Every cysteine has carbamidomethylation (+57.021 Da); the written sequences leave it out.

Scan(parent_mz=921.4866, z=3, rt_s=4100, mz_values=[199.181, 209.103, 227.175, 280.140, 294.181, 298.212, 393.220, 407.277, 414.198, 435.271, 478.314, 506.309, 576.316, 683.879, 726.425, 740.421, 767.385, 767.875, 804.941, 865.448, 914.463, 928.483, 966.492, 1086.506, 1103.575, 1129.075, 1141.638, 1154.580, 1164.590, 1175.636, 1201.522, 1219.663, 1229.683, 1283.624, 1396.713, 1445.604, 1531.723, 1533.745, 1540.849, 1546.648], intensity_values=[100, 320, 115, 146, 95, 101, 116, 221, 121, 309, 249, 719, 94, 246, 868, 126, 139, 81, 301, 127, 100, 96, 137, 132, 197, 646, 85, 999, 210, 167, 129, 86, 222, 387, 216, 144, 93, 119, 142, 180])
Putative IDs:
- LLAHAPLDTTPVHLEPESDPLAAAQR - strong
Modified residues: none
Formula: C122H196N34O39
Monoisotopic mass: 2761.4399 Da
Precursor mass error: -0.7 ppm
Share of listed intensity explained: 78%
Bond coverage: 12 of 25
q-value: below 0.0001
Protein match: Methylmalonyl-CoA mutase, beta subunit (mutA, Q1DA38)
Residues: 129-154
Protein's organism: Myxococcus xanthus
Precursor neutral mass: 2761.438 Da
Order not shown by the fragments: P6-D8, P11-V12, P16-E17, S18-D19, P20-R26
Peak assignments: 726.425 = y7, 928.483 = y9, 1154.580 = y11, 1283.624 = y12, 1396.713 = y13, 767.385 = y14(2+), 865.448 = y16(2+), 966.492 = y18(2+), 1129.075 = y21(2+), 1164.590 = y22(2+), 227.175 = b2, 298.212 = b3, 435.271 = b4, 506.309 = b5, 1229.683 = b12, 683.879 = b13(2+), 740.421 = b14(2+), 804.941 = b15(2+), 199.181 = a2, 407.277 = a4, 478.314 = a5, 209.103 = AH internal, 280.140 = AHA internal, 576.316 = PVHLE internal
Probable second peptide in the scan: LALTDEDGDGTYEAVFK (2+), giving 294.181 = y2, 914.463 = y8, 1086.506 = y10, 1445.604 = y13, 1546.648 = y14

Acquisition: Taxon: Myxococcus xanthus DK 1622. The sample: strain: DK1622 derivative. Protease used: trypsin. Tandem mass spectra were obtained on Q Exactive.